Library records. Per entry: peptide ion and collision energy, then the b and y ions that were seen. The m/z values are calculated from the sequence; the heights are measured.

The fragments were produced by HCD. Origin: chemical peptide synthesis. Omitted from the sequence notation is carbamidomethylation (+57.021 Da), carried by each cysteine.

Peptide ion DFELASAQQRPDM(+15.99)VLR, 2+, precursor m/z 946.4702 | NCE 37
175.119	83	y1
263.103	83	b2
288.203	12	y2
387.271	8	y3
392.145	100	b3
505.229	25	b4
534.307	17	y4
576.266	12	b5
746.387	8	y6
750.901	4	y13^2
888.957	8	y15^2
1146.554	17	b10
1243.607	17	b11
1358.634	71	b12

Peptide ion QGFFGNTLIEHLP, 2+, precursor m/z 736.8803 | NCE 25
116.071	26	y1
186.087	21	b2
229.155	15	y2
333.156	57	b3
366.214	16	y3
480.224	13	b4
495.256	30	y4
537.246	5	b5
570.806	14	y10^2
608.340	26	y5
622.807	61	b11^2
644.340	11	y11^2
679.349	100	b12^2
721.424	13	y6
822.472	19	y7
865.420	5	b8
936.515	17	y8
978.504	4	b9
993.536	53	y9
1107.547	7	b10
1140.605	41	y10
1244.606	6	b11
1287.673	8	y11
1344.695	6	y12
1357.690	4	b12

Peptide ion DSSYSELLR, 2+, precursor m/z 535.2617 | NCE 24
175.119	12	y1
203.066	27	b2
288.203	10	y2
290.098	11	b3
390.716	7	y6^2
401.287	11	y3
434.232	8	y7^2
453.162	3	b4
477.748	3	y8^2
530.330	21	y4
540.194	2	b5
617.362	100	y5
669.236	1	b6
780.425	47	y6
782.320	2	b7
867.457	55	y7
954.489	3	y8

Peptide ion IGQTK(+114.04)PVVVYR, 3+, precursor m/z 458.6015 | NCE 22
171.113	8	b2
175.119	4	y1
219.129	4	y3^2
268.663	8	y4^2
299.171	14	b3
321.682	14	b5^2
338.182	18	y2
366.724	80	y6^2
370.208	4	b6^2
400.219	12	b4
419.743	11	b7^2
437.251	63	y3
469.277	5	b8^2
487.793	15	y7^2
536.319	100	y4
538.317	16	y8^2
602.346	6	y9^2
630.857	36	y10^2
635.388	26	y5
642.357	41	b5
732.440	99	y6
739.410	1	b6
838.478	13	b7
937.547	5	b8
974.578	1	y7

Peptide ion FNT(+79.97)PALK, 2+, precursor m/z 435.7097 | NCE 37
147.113	51	y1
214.647	5	y4^2
260.197	59	y2
262.119	20	b2
331.234	20	y3
428.287	100	y4
443.133	10	b3
723.344	6	y6

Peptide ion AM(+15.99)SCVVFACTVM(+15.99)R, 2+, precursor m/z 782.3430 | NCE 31
175.119	11	y1
219.080	44	b2
306.112	21	b3
322.154	7	y2
421.223	5	y3
466.142	11	b4
522.270	10	y4
565.211	18	b5
664.279	9	b6
682.301	28	y5
753.338	45	y6
811.348	1	b7
882.385	2	b8
900.407	100	y7
999.475	80	y8
1098.543	23	y9
1258.574	13	y10
1345.606	35	y11

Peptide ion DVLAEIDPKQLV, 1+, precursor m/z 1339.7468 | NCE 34
118.086	4	y1
215.103	13	b2
328.187	26	b3
359.229	12	y3
399.224	22	b4
487.324	10	y4
528.266	26	b5
584.377	100	y5
641.350	5	b6
699.404	6	y6
756.377	4	b7
812.488	2	y7
1109.584	5	b10
1222.668	1	b11

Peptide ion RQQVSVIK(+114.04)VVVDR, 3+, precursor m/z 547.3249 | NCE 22
175.119	9	y1
256.651	1	b4^2
285.167	1	b2
290.146	15	y2
294.179	2	y5^2
300.167	6	b5^2
349.701	5	b6^2
389.214	34	y3
406.243	7	b7^2
413.226	4	b3
415.248	45	y6^2
471.790	53	y7^2
488.283	68	y4
512.294	17	b4
521.324	9	y8^2
527.312	51	b8^2
564.840	6	y9^2
576.846	30	b9^2
587.351	100	y5
599.326	17	b5
626.380	24	b10^2
675.914	9	b11^2
698.394	67	b6
733.428	8	b12^2
811.478	62	b7
829.489	33	y6
942.573	10	y7
1041.641	2	y8